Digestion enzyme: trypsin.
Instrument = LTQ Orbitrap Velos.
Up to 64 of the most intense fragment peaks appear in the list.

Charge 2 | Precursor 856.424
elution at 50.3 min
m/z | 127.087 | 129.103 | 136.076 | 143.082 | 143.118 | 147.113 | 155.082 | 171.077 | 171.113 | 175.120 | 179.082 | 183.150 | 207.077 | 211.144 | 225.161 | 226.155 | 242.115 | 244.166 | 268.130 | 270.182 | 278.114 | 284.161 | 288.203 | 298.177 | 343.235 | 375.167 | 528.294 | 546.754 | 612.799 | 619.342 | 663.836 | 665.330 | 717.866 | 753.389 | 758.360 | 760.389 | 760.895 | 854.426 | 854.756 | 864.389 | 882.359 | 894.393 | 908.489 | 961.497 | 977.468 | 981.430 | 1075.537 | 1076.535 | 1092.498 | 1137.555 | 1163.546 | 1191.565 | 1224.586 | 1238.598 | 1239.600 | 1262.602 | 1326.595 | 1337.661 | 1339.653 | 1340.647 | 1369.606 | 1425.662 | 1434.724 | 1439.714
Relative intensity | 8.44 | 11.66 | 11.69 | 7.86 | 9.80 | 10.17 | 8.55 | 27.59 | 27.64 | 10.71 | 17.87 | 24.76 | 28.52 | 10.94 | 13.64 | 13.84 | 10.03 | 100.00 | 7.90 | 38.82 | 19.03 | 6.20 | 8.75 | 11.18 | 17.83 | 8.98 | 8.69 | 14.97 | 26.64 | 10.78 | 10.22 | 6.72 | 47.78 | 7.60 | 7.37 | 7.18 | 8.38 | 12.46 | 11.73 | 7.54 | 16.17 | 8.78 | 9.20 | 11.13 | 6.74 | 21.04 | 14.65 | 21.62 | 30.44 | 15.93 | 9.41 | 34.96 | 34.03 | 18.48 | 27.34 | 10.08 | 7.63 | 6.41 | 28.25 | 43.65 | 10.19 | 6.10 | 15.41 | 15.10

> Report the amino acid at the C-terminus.
Lysine [K].

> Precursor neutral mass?
1710.833 Da, where the mass equals 2 times (m/z − 1.00728).

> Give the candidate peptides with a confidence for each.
{"(+43.01)-YAPISGGDHAEIDVPK": 0.90}

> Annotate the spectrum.
129.103 = y1-H2O, 136.076 = Y immonium, 147.113 = y1, 179.082 = a1, 207.077 = b1, 226.155 = y2-H2O, 244.166 = y2, 278.114 = b2, 298.177 = PIS internal, 343.235 = y3, 375.167 = b3, 612.799 = y12++, 717.866 = y14++, 753.389 = y15++, 908.489 = y8, 1137.555 = y11, 1224.586 = y12, 1369.606 = b13, 1434.724 = y14

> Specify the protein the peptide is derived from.
Tenascin (Tnc, Q80YX1), residues 927 to 942.

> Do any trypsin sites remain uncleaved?
Zero.

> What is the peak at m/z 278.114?
m/z 278.114 is due to b2, that is, the first 2 residues (YA), charge 1+.